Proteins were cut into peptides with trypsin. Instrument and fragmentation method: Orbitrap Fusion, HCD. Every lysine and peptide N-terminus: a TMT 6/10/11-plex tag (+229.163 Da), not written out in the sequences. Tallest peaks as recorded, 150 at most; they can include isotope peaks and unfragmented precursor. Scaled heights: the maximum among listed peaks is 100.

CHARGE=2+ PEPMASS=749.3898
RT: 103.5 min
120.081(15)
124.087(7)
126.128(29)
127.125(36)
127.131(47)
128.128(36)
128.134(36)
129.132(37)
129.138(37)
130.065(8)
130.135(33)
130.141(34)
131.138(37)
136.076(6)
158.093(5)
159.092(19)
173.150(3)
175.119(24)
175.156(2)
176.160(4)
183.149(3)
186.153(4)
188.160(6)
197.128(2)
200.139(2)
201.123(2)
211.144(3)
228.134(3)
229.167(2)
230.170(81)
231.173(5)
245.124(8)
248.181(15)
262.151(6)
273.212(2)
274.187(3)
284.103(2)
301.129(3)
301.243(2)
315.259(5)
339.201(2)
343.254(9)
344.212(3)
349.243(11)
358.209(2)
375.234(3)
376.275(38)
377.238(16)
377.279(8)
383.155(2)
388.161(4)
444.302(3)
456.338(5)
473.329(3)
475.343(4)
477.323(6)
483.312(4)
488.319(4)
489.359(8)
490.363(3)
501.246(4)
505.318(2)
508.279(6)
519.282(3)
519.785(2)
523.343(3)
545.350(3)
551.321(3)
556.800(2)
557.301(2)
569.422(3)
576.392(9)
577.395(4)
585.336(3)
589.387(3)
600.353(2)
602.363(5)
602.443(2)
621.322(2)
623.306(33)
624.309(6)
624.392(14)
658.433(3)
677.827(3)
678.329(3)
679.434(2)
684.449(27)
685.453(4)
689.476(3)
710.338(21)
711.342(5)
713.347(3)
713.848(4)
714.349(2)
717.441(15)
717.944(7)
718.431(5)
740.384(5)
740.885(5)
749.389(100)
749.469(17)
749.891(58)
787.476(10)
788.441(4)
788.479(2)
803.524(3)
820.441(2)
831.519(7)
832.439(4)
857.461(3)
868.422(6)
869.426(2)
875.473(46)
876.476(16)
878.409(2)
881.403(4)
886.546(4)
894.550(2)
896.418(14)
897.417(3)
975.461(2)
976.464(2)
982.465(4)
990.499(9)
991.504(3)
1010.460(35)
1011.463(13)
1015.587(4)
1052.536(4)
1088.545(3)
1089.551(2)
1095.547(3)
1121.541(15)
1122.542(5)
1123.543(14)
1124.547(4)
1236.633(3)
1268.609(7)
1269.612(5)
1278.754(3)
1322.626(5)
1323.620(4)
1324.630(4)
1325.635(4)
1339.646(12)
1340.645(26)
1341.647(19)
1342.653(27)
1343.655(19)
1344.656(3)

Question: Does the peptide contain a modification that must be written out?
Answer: None.

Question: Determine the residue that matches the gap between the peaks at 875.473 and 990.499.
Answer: For a gap of 115.026, the match is aspartate (D), with residue mass 115.027.

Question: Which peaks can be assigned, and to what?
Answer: y1 +R = 175.119, y2 +S = 262.151, y3 +I = 375.234, y4 +L = 488.319, y5 +N = 602.363, y6 +W = 788.441, y7 +S = 875.473, y8 +D = 990.499, y9 +M = 1121.541, b1 +F = 377.238, b2 +M = 508.279, b3 +D = 623.306, b4 +S = 710.338, b5 +W = 896.418, b6 +N = 1010.460, b7 +L = 1123.543, b8 +I = 1236.633, y1-NH3 = 158.093, y2-NH3 = 245.124, y3-NH3 = 358.209, y5-NH3 = 585.336, y7-H2O = 857.461, b5-H2O = 878.409, a1 = 349.243, a5 = 868.422, a6 = 982.465, a7 = 1095.547, p-H2O++ = 740.384, p++ = 749.389, internal SWN = 388.161, internal SWNL = 501.246, immonium F = 120.081, immonium W = 159.092, whole tag = 230.170, reporter = 126.128, reporter = 127.125, reporter = 127.131, reporter = 128.128, reporter = 128.134, reporter = 129.132, reporter = 129.138, reporter = 130.135, reporter = 130.141, reporter = 131.138, whole tag 13C = 231.173, b3 13C = 624.309, b4 13C = 711.342, p-H2O++ 13C = 740.885, p++ 13C = 749.891, a5 13C = 869.426, y7 13C = 876.476, b5 13C = 897.417, y8 13C = 991.504, b6 13C = 1011.463, y9 13C = 1122.542, b7 13C = 1124.547

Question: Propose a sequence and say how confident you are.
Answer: FMDSWNLISR (99%)

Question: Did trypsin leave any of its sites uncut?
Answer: It has none.

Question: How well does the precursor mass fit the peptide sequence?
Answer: Calculated m/z 749.3897 implies an error of +0.1 ppm.

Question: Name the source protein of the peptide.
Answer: Mitochondrial import inner membrane translocase subunit (Dmel\CG34132, Q0E8V7), residues 62 to 71.